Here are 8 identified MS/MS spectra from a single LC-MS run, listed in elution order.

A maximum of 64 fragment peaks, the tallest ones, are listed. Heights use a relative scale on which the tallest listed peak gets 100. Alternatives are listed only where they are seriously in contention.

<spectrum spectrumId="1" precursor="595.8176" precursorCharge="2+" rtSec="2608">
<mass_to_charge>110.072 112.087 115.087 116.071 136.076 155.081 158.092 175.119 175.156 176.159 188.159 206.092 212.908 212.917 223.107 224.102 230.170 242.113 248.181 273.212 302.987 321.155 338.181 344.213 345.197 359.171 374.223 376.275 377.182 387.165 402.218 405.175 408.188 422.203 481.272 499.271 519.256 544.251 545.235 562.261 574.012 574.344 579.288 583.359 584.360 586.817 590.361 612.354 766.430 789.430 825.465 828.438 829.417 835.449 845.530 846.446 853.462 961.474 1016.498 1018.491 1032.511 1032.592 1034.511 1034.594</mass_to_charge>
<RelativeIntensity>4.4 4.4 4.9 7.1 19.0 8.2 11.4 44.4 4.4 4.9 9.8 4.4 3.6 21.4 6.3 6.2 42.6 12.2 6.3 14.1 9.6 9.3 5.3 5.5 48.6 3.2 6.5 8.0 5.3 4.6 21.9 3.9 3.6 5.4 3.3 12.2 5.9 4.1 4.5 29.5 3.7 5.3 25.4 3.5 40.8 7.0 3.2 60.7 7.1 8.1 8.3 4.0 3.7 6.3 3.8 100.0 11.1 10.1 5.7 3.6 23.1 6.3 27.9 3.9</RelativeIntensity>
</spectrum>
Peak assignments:
y1	175.119
y2	338.181
y5	579.288
y7	789.430
y8	846.446
b1	345.197
b2	402.218
b3	499.271
b4	612.354
b6	766.430
b7	853.462
y1-NH3	158.092
y2-NH3	321.155
y3-NH3	408.188
y5-NH3	562.261
y8-H2O	828.438
y8-NH3	829.417
b7-H2O	835.449
a2	374.223
a4	584.360
a7	825.465
precursor-H2O++	586.817
internal GP	155.081
internal PGS-H2O	224.102
internal PGS	242.113
internal PGSY	405.175
immonium R-NH3	112.087
immonium Y	136.076
cleaved tag	230.170
Ranked matches:
1) (tmt)-DGPLPGSYR (prob. 0.99)
Modified residues: a TMT 6/10/11-plex tag on the N-terminus
Monoisotopic mass: 1189.6294 Da
Matched intensity: 69%
Bond coverage: 7 of 8
Species: Equus caballus
Residues the ladder does not order: P5-G6

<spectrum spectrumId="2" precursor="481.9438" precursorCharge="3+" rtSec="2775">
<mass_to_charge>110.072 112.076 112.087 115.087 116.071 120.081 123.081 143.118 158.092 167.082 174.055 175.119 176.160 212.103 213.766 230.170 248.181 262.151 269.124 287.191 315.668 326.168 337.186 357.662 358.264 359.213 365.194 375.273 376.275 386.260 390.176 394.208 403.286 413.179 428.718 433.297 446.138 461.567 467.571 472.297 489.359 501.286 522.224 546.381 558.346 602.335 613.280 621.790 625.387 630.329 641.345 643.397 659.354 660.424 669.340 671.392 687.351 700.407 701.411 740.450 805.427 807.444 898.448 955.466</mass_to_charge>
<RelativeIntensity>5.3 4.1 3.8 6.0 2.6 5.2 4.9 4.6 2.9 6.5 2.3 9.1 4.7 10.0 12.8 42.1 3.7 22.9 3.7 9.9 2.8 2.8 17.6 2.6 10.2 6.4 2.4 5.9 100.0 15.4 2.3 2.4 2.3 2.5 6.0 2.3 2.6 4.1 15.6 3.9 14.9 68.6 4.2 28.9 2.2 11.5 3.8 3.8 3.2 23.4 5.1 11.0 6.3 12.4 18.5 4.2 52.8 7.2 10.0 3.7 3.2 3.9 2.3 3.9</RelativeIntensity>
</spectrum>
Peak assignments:
y1	376.275
y2	489.359
y3	546.381
y4	660.424
b1	287.191
b2	386.260
b3	501.286
b4	630.329
b5	687.351
b7	898.448
b8	955.466
y4-NH3	643.397
y5-NH3	740.450
b5-H2O	669.340
a2	358.264
a4	602.335
a5	659.354
internal PN	212.103
internal GPN	269.124
cleaved tag	230.170
Ranked matches:
1) (tmt)-GVDEGPNGLK(tmt) (prob. 0.99)
Modified residues: a TMT 6/10/11-plex tag on the N-terminus and a TMT 6/10/11-plex tag on K10
Monoisotopic mass: 1442.8135 Da
Matched intensity: 65%
Bond coverage: 9 of 9
Species: Equus caballus
Residues the ladder does not order: none

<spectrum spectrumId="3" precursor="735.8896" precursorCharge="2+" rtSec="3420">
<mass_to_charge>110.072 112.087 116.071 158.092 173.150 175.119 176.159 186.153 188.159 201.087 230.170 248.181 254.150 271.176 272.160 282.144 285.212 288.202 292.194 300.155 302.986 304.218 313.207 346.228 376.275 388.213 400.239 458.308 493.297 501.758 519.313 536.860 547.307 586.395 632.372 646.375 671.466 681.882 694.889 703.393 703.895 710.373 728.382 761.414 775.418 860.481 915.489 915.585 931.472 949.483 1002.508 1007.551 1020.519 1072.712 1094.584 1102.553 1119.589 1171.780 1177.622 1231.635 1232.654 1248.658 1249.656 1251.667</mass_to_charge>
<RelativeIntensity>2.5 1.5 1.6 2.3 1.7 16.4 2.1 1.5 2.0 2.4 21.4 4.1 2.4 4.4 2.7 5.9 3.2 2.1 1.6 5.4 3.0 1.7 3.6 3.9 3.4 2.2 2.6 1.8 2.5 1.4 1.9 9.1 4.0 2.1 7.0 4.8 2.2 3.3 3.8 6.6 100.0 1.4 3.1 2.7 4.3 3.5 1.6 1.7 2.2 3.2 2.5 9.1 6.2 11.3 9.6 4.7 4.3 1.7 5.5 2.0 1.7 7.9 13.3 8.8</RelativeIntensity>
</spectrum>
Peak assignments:
y1	175.119
y2	288.202
y4	458.308
y6	632.372
y7	761.414
y8	860.481
y9	1007.551
y10	1094.584
b4	710.373
y1-NH3	158.092
y2-NH3	271.176
b2-CH4SO	400.239
b3-CH4SO	547.307
b4-CH4SO	646.375
b5-CH4SO	775.418
b7-CH4SO	949.483
b8-CH4SO	1020.519
b9-CH4SO	1119.589
precursor-CH4SO++	703.895
immonium R-NH3	112.087
cleaved tag	230.170
Ranked matches:
1) (tmt)-M(ox)SFVESSAVLR (prob. 0.99)
Modified residues: a TMT 6/10/11-plex tag on the N-terminus and oxidation on M1
Monoisotopic mass: 1469.7751 Da
Matched intensity: 57%
Bond coverage: 8 of 10
Species: Equus caballus
Residues the ladder does not order: A8-V9

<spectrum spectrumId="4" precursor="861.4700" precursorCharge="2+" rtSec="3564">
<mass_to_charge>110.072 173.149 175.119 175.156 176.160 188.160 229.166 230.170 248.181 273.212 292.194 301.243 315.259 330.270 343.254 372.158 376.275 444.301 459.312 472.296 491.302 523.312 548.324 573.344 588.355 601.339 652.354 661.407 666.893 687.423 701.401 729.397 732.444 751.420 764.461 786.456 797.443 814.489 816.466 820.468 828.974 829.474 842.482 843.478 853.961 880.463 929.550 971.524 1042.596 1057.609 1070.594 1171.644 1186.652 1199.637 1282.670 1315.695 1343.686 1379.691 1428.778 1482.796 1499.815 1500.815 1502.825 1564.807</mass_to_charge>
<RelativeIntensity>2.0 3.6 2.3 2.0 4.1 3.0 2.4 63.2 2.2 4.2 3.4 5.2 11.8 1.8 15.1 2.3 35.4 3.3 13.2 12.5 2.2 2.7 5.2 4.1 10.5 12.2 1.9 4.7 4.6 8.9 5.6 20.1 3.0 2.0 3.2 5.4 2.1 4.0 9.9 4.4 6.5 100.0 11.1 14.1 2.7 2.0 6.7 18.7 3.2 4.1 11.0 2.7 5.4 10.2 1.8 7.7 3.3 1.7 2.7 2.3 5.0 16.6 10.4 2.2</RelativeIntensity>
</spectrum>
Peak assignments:
y1	376.275
y2	523.312
y3	652.354
y4	751.420
y5	880.463
y9	1379.691
b1	343.254
b2	472.296
b3	601.339
b4	729.397
b5	842.482
b6	971.524
b7	1070.594
b8	1199.637
y2-CH4SO	459.312
y3-CH4SO	588.355
y4-CH4SO	687.423
y5-CH4SO	816.466
y6-CH4SO	929.550
y7-CH4SO	1057.609
y8-CH4SO	1186.652
y9-CH4SO	1315.695
b9-CH4SO	1282.670
a1	315.259
a2	444.301
a3	573.344
a4	701.401
a5	814.489
a7	1042.596
a8	1171.644
precursor-CH4SO++	829.474
cleaved tag	230.170
Ranked matches:
1) (tmt)-IEEQIEVEM(ox)K(tmt) (prob. 0.99)
Modified residues: a TMT 6/10/11-plex tag on the N-terminus, oxidation on M9 and a TMT 6/10/11-plex tag on K10
Monoisotopic mass: 1720.9323 Da
Matched intensity: 75%
Bond coverage: 9 of 9
Species: Equus caballus
Residues the ladder does not order: none

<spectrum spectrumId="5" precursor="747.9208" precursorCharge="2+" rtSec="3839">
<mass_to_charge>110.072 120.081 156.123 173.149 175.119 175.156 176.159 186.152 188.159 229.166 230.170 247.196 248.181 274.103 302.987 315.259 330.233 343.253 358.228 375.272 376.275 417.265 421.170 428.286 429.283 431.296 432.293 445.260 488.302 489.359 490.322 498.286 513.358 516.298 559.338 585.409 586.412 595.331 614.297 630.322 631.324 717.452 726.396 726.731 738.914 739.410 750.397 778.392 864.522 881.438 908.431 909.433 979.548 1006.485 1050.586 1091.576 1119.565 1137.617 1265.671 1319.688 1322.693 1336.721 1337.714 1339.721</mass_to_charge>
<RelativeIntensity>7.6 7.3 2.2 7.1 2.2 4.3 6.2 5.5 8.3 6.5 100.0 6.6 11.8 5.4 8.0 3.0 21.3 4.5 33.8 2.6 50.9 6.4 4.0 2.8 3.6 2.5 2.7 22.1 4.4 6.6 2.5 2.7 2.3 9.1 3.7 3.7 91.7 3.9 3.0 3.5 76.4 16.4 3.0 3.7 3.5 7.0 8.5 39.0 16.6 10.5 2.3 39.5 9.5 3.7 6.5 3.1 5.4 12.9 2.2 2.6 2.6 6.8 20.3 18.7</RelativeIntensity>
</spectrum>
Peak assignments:
y1	376.275
y2	489.359
y3	586.412
y4	717.452
y5	864.522
y6	979.548
y7	1050.586
y8	1137.617
b1	358.228
b2	445.260
b3	516.298
b4	631.324
b5	778.392
b6	909.433
b7	1006.485
b8	1119.565
b3-H2O	498.286
b4-NH3	614.297
a1	330.233
a2	417.265
a3	488.302
a5	750.397
a6	881.438
a8	1091.576
precursor-H2O++	738.914
precursor-NH3++	739.410
internal SAD	274.103
internal SADF	421.170
immonium F	120.081
cleaved tag	230.170
Ranked matches:
1) (tmt)-QSADFMPLK(tmt) (prob. 0.99)
Modified residues: a TMT 6/10/11-plex tag on the N-terminus and a TMT 6/10/11-plex tag on K9
Monoisotopic mass: 1493.8318 Da
Matched intensity: 78%
Bond coverage: 8 of 8
Species: Equus caballus
Residues the ladder does not order: none

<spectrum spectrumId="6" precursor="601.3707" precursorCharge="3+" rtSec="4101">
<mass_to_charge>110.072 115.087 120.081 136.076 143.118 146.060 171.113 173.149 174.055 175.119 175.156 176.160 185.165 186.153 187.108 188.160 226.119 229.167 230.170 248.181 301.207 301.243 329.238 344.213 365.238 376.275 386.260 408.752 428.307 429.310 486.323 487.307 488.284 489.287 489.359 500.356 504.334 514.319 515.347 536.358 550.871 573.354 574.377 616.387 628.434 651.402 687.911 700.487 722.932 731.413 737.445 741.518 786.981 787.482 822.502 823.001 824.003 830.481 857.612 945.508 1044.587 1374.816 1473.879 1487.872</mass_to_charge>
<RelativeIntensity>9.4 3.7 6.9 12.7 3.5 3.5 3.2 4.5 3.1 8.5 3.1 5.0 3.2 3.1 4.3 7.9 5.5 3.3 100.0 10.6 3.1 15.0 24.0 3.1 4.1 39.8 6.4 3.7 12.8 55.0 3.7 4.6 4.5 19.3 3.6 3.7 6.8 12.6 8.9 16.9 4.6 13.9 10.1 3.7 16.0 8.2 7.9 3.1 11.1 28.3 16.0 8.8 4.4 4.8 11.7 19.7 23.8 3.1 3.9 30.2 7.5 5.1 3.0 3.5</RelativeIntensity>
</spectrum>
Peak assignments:
y1	376.275
y5	857.612
y5++	429.310
y7++	536.358
y10	1374.816
y10++	687.911
y11	1473.879
y11++	737.445
b1	329.238
b2	428.307
b4	616.387
b5	731.413
b6	830.481
b7	945.508
y3-NH3	628.434
y4-NH3	741.518
a1	301.243
internal VS	187.108
cleaved tag	230.170
Ranked matches:
1) (tmt)-VVSTDVDVILRK(tmt) (prob. 0.98)
Modified residues: a TMT 6/10/11-plex tag on the N-terminus and a TMT 6/10/11-plex tag on K12
Monoisotopic mass: 1801.1079 Da
Matched intensity: 56%
Bond coverage: 7 of 11
Residues the ladder does not order: S3-T4, V8-R11

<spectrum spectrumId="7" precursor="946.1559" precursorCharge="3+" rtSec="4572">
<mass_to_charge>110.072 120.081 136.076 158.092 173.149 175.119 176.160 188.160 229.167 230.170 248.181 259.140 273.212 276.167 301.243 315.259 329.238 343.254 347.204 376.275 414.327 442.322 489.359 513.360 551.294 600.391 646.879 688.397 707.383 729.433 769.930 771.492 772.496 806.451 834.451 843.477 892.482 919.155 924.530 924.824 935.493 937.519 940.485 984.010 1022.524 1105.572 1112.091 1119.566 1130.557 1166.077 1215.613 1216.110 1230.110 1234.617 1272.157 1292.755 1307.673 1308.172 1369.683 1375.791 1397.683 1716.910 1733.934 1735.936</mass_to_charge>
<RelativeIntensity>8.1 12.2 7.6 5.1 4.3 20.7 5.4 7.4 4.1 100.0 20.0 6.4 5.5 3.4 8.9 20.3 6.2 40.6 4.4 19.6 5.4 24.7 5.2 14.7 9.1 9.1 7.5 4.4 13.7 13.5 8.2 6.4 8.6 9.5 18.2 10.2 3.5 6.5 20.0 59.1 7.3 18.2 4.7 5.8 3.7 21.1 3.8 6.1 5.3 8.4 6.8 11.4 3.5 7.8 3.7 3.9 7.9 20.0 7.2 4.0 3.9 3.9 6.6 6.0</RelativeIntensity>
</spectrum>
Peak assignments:
y1	175.119
y2	276.167
y3	347.204
y5	551.294
y7	707.383
y8	806.451
y9	935.493
y10	1292.755
y10++	646.879
b1	343.254
b2	442.322
b3	513.360
b4	600.391
b5	729.433
b6	843.477
b8	1105.572
b9	1234.617
b10	1397.683
y1-NH3	158.092
y2-NH3	259.140
y11-CH4SO	1375.791
b19-H2O++	1272.157
a1	315.259
a2	414.327
a10	1369.683
precursor-CH4SO+++	924.824
precursor-NH3+++	940.485
immonium F	120.081
immonium Y	136.076
cleaved tag	230.170
Ranked matches:
1) (tmt)-LVASENFDEYM(ox)K(tmt)EVGVGFATR (prob. 0.99)
Modified residues: a TMT 6/10/11-plex tag on the N-terminus, oxidation on M11 and a TMT 6/10/11-plex tag on K12
Monoisotopic mass: 2835.4519 Da
Matched intensity: 62%
Bond coverage: 17 of 20
Species: Equus caballus
Residues the ladder does not order: F7-D8, G15-V16, G17-F18

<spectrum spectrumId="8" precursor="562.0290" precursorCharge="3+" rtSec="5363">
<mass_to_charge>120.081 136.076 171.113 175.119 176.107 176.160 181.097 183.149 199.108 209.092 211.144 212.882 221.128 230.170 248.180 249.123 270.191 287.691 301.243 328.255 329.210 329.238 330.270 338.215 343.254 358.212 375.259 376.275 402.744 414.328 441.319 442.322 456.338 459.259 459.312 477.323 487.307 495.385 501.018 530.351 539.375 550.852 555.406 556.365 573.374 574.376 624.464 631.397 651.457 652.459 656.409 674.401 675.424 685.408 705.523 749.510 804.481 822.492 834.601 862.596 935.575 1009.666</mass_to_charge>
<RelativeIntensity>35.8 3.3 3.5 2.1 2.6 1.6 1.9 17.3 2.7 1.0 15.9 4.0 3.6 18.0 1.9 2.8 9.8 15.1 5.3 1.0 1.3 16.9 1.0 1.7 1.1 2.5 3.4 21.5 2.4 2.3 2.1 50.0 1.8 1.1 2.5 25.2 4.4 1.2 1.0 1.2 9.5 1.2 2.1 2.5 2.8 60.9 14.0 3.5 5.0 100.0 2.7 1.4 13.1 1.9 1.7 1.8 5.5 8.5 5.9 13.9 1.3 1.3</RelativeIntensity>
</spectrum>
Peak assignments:
y1	376.275
y2	477.323
y3	574.376
y3++	287.691
y4	675.424
y4++	338.215
y5	822.492
y6	935.575
b1	329.238
b2	442.322
b3	539.375
b4	652.459
b5	749.510
b6	862.596
b7	1009.666
y2-H2O	459.312
y3-H2O	556.365
y4-H2O++	329.210
y5-H2O	804.481
y5-H2O++	402.744
a1	301.243
a2	414.328
a4	624.464
a6	834.601
internal TP-CO	171.113
internal TP-H2O	181.097
internal LP-CO	183.149
internal TP	199.108
internal LP	211.144
internal FT-CO	221.128
internal FT	249.123
internal PIF	358.212
internal PIFT	459.259
immonium F	120.081
cleaved tag	230.170
Ranked matches:
1) (tmt)-VLPLPIFTPTK(tmt) (prob. 0.99)
Modified residues: a TMT 6/10/11-plex tag on the N-terminus and a TMT 6/10/11-plex tag on K11
Monoisotopic mass: 1683.0741 Da
Matched intensity: 88%
Bond coverage: 10 of 10
Species: Equus caballus
Residues the ladder does not order: none

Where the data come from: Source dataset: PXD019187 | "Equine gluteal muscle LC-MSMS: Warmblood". The sample was sourced from Equus caballus. Snap-frozen gluteal muscle in RIPA buffer; FASP trypsin digest; C18 desalting; TMT10 labelling, pooled; OFFGEL fractionation into 12 fractions; EASY-nLC 1200 C18 nano-LC; Q Exactive HF-X, top 20 HCD. Recorded for this sample: strain: Warmblood; material: gluteus medius muscle; mixed groups: myofibrillar myopathy and control horses in one TMT10 set; extract: RIPA buffer protein extract, tryptic peptides. The digest was prepared with trypsin.